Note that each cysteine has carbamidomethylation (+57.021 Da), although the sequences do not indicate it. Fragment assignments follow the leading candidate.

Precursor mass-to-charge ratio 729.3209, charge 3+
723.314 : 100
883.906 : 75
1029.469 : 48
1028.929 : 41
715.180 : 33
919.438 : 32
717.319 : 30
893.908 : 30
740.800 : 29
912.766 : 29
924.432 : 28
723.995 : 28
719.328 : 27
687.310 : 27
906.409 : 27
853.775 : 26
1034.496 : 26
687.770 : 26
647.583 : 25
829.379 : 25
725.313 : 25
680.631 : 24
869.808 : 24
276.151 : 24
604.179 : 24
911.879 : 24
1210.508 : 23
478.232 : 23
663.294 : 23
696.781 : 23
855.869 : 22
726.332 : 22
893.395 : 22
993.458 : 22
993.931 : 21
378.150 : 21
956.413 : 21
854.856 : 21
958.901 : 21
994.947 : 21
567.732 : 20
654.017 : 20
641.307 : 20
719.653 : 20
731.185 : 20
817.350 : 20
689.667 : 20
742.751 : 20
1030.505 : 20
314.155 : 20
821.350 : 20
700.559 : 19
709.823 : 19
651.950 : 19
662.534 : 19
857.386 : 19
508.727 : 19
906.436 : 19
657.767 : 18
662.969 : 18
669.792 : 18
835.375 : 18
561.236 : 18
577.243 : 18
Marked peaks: 276.151: y_2 | 478.232: y_4 | 906.436: y_8 | 1034.496: y_9 | 893.395: y_15²⁺ | 993.458: y_17²⁺ | 696.781: b_12-NH3²⁺ | 911.879: b_16-NH3²⁺ | 723.314: p-H2O³⁺
ID: EAAEEAEREHQEAVEMAEK
Match confidence: probable
Modified residues: none; Monoisotopic mass: 2184.9593 Da; Error: -8.4 ppm; Intensity explained: 17%; Bond coverage: 6 of 18; Precursor neutral mass: 2184.941 Da; Residues the ladder does not order: E1-A2, A3-E4, E5-H10, E12-E15, M16-A17, E18-K19

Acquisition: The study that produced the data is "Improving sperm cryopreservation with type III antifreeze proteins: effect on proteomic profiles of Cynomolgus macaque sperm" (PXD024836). Sample details: organism: Macaca fascicularis; material: sperm. The digesting enzyme was trypsin. Instrument: timsTOF Pro.